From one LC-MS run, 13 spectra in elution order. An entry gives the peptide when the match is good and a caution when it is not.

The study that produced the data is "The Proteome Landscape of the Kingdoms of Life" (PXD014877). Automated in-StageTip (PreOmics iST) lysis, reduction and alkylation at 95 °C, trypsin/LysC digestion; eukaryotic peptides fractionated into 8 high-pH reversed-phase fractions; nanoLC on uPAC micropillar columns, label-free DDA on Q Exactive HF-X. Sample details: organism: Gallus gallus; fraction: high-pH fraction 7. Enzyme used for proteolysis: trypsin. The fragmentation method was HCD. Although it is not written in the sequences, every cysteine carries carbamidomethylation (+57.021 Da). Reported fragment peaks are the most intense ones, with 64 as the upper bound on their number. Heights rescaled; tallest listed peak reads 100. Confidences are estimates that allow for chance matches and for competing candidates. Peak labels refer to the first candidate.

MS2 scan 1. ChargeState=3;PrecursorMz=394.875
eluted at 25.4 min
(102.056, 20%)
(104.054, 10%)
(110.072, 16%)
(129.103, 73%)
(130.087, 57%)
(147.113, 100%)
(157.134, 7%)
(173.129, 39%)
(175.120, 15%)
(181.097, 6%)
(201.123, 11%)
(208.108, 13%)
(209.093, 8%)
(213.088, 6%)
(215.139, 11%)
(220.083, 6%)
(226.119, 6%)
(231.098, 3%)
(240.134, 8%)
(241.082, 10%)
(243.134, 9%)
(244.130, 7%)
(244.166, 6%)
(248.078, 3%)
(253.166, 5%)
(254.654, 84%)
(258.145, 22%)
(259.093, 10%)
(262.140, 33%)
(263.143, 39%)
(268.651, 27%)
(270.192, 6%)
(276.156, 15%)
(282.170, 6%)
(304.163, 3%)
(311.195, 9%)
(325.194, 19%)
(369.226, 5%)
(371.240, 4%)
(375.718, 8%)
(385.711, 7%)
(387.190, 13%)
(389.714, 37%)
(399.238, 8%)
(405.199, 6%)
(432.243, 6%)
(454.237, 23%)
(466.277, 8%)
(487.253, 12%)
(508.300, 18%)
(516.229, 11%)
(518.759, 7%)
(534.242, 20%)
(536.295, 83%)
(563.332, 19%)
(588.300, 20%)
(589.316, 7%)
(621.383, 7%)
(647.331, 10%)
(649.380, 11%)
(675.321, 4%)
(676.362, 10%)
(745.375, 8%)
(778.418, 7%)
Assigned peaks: immonium E 102.056 | immonium H 110.072 | y1-H2O 129.103 | y1-NH3 130.087 | y1 147.113 | int. LE-CO 215.139 | int. EE-CO 231.098 | int. EE-H2O 241.082 | int. LE 243.134 | b2-NH3 253.166 | y2-H2O 258.145 | int. EE 259.093 | b4++ 268.651 | b2 270.192 | y2 276.156 | b5++ 325.194 | a3 371.240 | y3-H2O 387.190 | b6++ 389.714 | b3 399.238 | y3 405.199 | b7++ 454.237 | a4 508.300 | y4-H2O 516.229 | b8++ 518.759 | y4 534.242 | b4 536.295 | a5 621.383 | y5 647.331 | b5 649.380 | b6 778.418
Best candidate: LREHLEEEK (0.95)
Molecular formula: C50H83N15O18
Cleavages seen: 7 of 8
Measured neutral mass: 1181.603 Da

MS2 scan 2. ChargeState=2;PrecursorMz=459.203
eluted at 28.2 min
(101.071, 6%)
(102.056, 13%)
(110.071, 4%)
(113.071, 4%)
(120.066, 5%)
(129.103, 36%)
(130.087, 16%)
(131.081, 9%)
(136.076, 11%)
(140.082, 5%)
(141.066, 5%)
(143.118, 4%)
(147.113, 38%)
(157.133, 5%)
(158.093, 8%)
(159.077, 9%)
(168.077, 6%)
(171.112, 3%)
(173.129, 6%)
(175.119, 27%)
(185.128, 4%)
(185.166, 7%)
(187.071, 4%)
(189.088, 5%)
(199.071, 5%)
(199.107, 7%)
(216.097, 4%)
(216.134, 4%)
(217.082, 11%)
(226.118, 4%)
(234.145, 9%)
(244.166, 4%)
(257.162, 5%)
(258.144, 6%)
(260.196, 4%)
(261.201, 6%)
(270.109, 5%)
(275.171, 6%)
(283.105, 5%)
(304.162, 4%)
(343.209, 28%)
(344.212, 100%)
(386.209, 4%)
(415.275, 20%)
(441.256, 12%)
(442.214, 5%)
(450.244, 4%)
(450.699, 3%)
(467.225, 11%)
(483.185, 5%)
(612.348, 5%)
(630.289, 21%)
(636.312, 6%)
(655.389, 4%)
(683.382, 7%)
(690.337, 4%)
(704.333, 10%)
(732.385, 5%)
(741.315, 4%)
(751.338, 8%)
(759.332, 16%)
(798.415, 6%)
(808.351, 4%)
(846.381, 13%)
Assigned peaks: immonium E 102.056 | a2 131.081 | immonium Y 136.076 | b2-H2O 141.066 | y1-NH3 158.093 | b2 159.077 | y1 175.119 | b3-H2O 270.109 | y2 304.162 | y3 467.225 | y4 630.289 | y5-H2O 741.315 | y5 759.332
Best candidate: ASEYYER (0.90)
Molecular formula: C40H56N10O15
Cleavages seen: 5 of 6
Measured neutral mass: 916.391 Da

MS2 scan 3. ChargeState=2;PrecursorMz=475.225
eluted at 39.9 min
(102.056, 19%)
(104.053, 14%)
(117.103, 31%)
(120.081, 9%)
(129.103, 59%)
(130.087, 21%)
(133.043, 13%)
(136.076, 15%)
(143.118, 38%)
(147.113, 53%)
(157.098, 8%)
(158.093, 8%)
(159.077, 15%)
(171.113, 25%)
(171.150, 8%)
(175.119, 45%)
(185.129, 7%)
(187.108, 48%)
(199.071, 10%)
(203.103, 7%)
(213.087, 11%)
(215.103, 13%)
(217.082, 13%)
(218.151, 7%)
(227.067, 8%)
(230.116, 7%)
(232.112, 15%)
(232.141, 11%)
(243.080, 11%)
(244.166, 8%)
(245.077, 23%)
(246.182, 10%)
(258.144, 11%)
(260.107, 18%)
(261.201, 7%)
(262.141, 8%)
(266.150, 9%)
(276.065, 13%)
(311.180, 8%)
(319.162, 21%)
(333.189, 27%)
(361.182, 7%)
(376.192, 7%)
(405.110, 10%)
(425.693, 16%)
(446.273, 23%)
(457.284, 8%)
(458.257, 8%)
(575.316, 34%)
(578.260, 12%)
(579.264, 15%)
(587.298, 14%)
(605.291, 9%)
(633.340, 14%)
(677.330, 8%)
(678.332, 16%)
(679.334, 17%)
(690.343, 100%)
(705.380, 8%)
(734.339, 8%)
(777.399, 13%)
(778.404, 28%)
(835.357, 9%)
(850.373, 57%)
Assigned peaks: immonium E 102.056 | immonium C(cam) 133.043 | y1-NH3 158.093 | y1 175.119 | a2 232.112 | y2 232.141 | b2 260.107 | y3 333.189 | int. CDE 405.110 | y7++ 425.693 | y4 446.273 | y5 575.316 | y6 690.343 | y7 850.373
Best candidate: VCDEITGR (0.99)
Molecular formula: C37H64N12O15S
Cleavages seen: 7 of 7
Measured neutral mass: 948.435 Da

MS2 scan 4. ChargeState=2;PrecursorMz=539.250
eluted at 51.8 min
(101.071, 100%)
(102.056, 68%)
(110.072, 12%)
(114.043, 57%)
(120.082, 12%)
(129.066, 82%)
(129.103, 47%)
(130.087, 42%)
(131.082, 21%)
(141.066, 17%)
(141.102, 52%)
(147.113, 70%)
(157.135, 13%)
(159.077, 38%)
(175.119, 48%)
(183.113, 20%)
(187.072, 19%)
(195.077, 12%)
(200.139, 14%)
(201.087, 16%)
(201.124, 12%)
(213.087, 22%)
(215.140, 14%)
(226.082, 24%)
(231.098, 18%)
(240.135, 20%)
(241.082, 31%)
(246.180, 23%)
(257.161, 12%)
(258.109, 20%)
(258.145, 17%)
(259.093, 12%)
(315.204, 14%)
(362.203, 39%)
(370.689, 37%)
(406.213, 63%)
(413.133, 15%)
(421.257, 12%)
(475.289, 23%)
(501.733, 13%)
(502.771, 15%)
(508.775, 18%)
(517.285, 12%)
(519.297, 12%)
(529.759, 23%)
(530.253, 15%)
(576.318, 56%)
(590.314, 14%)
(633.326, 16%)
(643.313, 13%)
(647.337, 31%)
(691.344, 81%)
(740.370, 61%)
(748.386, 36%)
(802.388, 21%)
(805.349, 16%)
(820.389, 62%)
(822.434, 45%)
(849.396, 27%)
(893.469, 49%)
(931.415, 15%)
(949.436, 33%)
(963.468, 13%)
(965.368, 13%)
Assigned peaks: a2 101.071 | immonium E 102.056 | b2 129.066 | y1-H2O 129.103 | y1-NH3 130.087 | y1 147.113 | y2 246.180 | b3 258.109 | y3 406.213 | y9-H2O++ 501.733 | y4 519.297 | y5 576.318 | y6 691.344 | y7 820.389 | y8-H2O 931.415 | y8 949.436
Best candidate: GAEEDGLCVK (0.90)
Molecular formula: C43H72N12O18S
Cleavages seen: 8 of 9
Measured neutral mass: 1076.485 Da

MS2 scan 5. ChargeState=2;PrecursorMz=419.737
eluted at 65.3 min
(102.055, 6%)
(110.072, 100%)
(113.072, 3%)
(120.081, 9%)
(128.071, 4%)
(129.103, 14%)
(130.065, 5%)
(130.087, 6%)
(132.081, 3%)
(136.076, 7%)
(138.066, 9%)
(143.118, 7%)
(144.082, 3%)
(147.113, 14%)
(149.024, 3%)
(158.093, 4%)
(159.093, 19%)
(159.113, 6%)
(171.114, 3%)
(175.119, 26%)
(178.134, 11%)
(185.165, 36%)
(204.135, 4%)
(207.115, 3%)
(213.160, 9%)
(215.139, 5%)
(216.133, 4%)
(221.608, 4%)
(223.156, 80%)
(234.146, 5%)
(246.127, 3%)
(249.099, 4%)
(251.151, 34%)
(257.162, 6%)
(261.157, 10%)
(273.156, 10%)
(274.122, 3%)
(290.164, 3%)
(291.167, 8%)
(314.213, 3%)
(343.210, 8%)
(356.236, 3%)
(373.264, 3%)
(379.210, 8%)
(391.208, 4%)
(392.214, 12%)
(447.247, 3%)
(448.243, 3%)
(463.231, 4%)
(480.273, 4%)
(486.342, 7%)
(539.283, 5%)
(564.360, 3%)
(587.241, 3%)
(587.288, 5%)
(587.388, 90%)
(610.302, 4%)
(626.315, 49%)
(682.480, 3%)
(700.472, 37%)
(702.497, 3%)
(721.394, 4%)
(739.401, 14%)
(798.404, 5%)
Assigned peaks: immonium F 120.081 | y1-H2O 129.103 | y1-NH3 130.087 | y1 147.113 | a2 185.165 | b2 213.160 | y2-H2O 216.133 | y2 234.146 | y3-H2O 273.156 | y3 291.167 | y4 392.214 | y5 539.283 | y6 626.315 | y7-H2O 721.394 | y7 739.401
Best candidate: VLSFTGSK (0.99)
Molecular formula: C38H63N9O12
Cleavages seen: 7 of 7
Measured neutral mass: 837.459 Da

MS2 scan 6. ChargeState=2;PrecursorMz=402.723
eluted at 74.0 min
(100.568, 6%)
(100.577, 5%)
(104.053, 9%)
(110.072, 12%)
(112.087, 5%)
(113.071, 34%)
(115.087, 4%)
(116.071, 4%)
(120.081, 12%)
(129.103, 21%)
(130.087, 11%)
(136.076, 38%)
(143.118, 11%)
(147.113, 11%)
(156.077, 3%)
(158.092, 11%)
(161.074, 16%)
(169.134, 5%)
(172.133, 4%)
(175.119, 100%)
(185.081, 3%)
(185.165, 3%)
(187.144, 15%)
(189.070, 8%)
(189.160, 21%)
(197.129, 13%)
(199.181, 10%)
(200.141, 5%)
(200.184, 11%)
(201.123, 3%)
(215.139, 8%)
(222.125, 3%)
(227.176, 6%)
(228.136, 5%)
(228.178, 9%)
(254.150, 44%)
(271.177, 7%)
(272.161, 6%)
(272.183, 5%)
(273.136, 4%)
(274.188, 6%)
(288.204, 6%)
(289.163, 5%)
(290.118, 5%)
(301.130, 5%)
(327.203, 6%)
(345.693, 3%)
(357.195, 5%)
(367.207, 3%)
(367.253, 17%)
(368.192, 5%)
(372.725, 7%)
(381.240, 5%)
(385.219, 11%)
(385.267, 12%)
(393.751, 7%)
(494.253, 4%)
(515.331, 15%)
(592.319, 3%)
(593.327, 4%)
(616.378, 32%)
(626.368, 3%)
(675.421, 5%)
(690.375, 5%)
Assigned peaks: none
Best candidate: no peptide assigned
Measured neutral mass: 803.431 Da

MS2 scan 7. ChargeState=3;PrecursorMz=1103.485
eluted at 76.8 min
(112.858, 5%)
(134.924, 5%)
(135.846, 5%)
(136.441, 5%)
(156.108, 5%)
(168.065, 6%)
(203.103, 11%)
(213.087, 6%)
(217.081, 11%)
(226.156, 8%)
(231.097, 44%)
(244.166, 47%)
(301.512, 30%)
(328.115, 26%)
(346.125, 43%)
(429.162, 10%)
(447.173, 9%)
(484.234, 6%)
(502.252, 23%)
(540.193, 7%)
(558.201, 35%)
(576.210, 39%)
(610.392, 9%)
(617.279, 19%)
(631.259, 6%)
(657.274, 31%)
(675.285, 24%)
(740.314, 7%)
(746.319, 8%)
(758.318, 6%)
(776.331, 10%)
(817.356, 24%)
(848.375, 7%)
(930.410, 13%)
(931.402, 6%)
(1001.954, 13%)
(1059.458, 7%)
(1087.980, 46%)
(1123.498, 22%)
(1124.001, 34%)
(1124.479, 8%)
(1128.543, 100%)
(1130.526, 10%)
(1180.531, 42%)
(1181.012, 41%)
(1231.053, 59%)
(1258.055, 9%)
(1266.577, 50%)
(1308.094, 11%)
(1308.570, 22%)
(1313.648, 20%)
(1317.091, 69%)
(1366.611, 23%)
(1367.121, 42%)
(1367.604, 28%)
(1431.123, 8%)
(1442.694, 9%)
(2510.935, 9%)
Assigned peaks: a2 203.103 | b2-H2O 213.087 | int. DT 217.081 | y2-H2O 226.156 | b2 231.097 | y2 244.166 | b3-H2O 328.115 | b3 346.125 | b4-H2O 429.162 | b4 447.173 | y4 502.252 | b5-H2O 558.201 | b5 576.210 | y5 617.279 | b6-H2O 657.274 | b6 675.285 | y6 746.319 | b7-H2O 758.318 | b7 776.331 | y7 817.356 | b9-H2O 930.410 | y21++ 1124.001 | y10 1128.543 | y22++ 1181.012 | y24-H2O++ 1258.055 | y25-H2O++ 1308.570 | y26++ 1367.121
Best candidate: TEDTEVTATNADDGSEDATEKPTLAEDEEPK (0.90)
Molecular formula: C133H210N34O64
Cleavages seen: 14 of 30
Measured neutral mass: 3307.433 Da

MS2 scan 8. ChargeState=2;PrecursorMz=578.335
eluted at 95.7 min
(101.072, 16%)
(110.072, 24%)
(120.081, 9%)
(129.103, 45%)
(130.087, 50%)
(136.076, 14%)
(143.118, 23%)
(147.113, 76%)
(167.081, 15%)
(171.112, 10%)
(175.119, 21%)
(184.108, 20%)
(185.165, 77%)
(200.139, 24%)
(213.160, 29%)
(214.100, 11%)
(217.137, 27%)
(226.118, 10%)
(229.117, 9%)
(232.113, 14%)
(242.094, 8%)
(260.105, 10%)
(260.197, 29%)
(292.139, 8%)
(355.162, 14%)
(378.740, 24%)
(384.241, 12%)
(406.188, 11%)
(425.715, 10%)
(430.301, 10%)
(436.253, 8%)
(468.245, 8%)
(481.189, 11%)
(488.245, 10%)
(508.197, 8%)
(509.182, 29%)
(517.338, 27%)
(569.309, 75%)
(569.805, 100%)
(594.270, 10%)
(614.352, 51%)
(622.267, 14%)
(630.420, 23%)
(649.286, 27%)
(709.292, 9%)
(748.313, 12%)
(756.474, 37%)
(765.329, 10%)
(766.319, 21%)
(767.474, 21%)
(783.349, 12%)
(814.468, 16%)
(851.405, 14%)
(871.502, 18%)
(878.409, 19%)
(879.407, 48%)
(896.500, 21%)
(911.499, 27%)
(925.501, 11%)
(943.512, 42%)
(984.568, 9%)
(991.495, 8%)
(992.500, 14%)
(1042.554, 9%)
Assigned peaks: immonium Q 101.072 | y1-H2O 129.103 | y1-NH3 130.087 | y1 147.113 | a2 185.165 | b2 213.160 | y2 260.197 | int. PQE 355.162 | int. LPQE 468.245 | y5 614.352 | y7 814.468 | y8-H2O 925.501 | y8 943.512
Best candidate: LVESLPQEIK (0.85)
Molecular formula: C52H90N12O17
Cleavages seen: 5 of 9
Measured neutral mass: 1154.655 Da

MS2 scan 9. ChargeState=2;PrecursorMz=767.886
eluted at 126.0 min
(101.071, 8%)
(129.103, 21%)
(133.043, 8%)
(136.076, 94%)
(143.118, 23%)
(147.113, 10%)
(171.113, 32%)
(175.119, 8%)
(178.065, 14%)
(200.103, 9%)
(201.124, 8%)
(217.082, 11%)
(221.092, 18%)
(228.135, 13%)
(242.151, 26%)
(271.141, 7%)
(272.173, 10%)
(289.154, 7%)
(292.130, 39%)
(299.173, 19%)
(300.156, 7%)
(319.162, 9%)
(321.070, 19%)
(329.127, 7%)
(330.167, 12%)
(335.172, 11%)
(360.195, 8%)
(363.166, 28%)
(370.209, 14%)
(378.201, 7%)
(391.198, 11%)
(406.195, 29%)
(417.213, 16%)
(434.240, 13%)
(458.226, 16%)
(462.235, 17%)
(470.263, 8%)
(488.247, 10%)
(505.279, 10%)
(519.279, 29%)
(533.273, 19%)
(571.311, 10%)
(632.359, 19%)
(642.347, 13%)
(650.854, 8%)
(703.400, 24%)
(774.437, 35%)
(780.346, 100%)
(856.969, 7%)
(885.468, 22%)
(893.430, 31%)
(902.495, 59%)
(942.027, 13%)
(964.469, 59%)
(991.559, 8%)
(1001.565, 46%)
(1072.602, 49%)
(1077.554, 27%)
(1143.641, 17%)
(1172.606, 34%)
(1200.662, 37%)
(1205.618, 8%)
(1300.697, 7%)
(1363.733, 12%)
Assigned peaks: immonium Q 101.071 | immonium C(cam) 133.043 | immonium Y 136.076 | y1 175.119 | b2 217.082 | b3 330.167 | b4 458.226 | int. DIQI 470.263 | b5 571.311 | b6 642.347 | y7 780.346 | y8 893.430 | y9 964.469 | y10 1077.554 | y11 1205.618
Best candidate: TDIQIALPAGCYGR (0.95)
Molecular formula: C66H107N19O21S
Cleavages seen: 7 of 13
Measured neutral mass: 1533.757 Da

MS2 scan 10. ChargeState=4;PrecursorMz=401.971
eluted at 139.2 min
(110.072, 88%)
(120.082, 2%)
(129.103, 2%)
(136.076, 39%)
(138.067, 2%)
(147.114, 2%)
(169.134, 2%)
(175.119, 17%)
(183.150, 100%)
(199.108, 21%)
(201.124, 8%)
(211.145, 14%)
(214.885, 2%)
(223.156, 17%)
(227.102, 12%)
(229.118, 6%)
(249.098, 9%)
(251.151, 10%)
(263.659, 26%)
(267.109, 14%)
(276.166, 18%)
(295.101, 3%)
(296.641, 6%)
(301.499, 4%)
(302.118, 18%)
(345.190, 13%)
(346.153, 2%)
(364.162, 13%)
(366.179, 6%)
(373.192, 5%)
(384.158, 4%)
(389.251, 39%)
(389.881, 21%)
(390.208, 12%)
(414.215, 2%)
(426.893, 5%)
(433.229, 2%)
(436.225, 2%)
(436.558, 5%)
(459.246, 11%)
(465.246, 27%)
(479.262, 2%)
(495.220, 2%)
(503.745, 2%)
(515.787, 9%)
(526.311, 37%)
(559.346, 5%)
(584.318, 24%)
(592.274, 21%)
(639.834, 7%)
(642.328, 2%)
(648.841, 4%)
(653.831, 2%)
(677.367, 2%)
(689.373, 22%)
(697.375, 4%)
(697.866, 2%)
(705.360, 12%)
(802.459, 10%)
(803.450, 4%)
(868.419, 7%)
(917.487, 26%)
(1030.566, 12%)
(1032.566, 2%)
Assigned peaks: none
Best candidate: unknown
Measured neutral mass: 1603.855 Da

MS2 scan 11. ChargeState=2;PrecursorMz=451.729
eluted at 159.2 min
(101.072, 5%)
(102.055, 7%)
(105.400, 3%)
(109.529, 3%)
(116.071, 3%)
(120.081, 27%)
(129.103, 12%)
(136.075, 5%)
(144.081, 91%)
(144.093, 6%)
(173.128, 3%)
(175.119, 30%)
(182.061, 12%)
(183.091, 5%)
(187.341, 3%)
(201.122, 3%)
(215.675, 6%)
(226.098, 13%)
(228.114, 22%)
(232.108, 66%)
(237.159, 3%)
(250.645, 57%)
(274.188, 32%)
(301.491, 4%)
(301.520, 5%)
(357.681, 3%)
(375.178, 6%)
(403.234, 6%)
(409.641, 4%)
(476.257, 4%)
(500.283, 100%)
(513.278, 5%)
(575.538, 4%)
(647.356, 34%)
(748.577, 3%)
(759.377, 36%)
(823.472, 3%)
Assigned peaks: none
Best candidate: none found
Measured neutral mass: 901.443 Da

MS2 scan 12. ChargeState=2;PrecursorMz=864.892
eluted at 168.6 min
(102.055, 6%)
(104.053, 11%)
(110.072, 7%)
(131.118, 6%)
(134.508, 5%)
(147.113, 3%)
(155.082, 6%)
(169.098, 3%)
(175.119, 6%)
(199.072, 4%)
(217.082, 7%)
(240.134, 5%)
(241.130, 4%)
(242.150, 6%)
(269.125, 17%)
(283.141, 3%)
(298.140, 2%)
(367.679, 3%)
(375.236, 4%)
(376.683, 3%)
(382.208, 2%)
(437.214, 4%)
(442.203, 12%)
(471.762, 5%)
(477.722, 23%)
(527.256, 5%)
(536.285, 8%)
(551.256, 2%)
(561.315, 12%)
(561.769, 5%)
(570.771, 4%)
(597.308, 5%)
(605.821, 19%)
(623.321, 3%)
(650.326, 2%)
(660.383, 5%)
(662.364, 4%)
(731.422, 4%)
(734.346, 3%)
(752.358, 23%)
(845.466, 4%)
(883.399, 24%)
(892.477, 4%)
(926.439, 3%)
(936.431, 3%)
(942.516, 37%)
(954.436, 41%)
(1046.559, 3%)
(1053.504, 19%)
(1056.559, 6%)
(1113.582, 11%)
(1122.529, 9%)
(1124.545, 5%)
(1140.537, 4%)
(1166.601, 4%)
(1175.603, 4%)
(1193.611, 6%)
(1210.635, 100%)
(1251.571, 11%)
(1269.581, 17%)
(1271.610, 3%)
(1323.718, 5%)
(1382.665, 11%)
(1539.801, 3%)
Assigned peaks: none
Best candidate: unassigned
Measured neutral mass: 1727.769 Da
A peptide near this m/z would explain some peaks: HGLEVSEMAVSELPGNPNAVWTVR (3+), giving y1 175.119 | y3 375.236 | b4 437.214 | b5 536.285 | y4 561.315 | y5 660.383 | y6 731.422 | b7 752.358 | y7 845.466 | b8 883.399 | y8 942.516 | b9 954.436 | b10 1053.504 | y9 1056.559 | y10 1113.582 | b11 1140.537 | y11 1210.635 | b12 1269.581 | y12 1323.718 | b13 1382.665 | y14 1539.801

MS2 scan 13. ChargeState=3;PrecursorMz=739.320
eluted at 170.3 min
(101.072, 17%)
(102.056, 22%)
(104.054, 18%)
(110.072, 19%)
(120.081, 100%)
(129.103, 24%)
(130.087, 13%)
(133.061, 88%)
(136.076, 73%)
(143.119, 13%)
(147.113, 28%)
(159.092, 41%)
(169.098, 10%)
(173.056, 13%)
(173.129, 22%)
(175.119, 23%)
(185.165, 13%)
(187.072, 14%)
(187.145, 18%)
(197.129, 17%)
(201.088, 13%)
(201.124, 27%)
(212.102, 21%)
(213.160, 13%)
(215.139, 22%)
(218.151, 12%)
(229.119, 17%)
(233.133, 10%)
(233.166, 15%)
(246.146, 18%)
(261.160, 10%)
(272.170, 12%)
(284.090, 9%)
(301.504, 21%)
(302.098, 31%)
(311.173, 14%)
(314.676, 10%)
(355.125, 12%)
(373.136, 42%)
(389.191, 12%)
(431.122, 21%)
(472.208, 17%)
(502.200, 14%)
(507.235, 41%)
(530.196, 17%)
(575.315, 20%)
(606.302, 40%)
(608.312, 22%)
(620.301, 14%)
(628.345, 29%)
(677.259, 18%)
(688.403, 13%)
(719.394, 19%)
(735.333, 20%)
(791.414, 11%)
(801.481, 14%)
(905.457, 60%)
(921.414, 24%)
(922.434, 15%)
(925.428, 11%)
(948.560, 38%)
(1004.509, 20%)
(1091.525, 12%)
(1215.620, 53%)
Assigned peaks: none
Best candidate: none found
Measured neutral mass: 2214.938 Da